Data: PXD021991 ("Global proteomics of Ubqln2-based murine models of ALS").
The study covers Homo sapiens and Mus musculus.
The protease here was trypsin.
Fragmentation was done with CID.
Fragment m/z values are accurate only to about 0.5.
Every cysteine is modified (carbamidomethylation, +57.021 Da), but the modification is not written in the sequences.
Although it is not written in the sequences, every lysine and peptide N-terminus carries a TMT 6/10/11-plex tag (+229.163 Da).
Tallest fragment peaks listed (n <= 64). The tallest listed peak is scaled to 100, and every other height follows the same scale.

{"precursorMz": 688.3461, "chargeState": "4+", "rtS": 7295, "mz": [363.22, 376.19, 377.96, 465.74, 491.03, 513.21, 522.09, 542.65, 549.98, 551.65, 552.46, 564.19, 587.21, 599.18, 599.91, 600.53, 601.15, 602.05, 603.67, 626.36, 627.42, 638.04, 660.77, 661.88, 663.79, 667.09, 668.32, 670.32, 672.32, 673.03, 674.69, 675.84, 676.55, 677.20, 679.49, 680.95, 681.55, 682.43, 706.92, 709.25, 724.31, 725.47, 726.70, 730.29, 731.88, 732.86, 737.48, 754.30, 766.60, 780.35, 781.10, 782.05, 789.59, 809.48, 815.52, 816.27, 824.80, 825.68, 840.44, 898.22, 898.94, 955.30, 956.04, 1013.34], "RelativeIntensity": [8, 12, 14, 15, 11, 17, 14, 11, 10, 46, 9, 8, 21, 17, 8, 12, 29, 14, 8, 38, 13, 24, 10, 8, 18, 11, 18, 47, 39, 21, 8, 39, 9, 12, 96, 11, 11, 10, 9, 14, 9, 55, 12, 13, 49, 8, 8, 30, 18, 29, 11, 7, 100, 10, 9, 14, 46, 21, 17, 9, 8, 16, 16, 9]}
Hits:
  VAILVDDM[+15.9949]ADTCGTICHAADK [confident, 99%]
Modified residues: oxidation on M8; Mass error: +2.3 ppm; Bonds covered: 11 of 20; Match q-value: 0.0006; Measured neutral mass: 2749.355 Da; Order not shown by the fragments: V1-I3, C12-A19
Assigned peaks:
  376.19 y1
  491.03 y2
  681.55 y10++
  731.88 y11++
  789.59 y12++
  824.80 y13++
  898.22 y14++
  956.04 y15++
  1013.34 y16++
  675.84 y16+++
  513.21 b3
  626.36 b4
  725.47 b5
  840.44 b6
  627.42 b4 isotope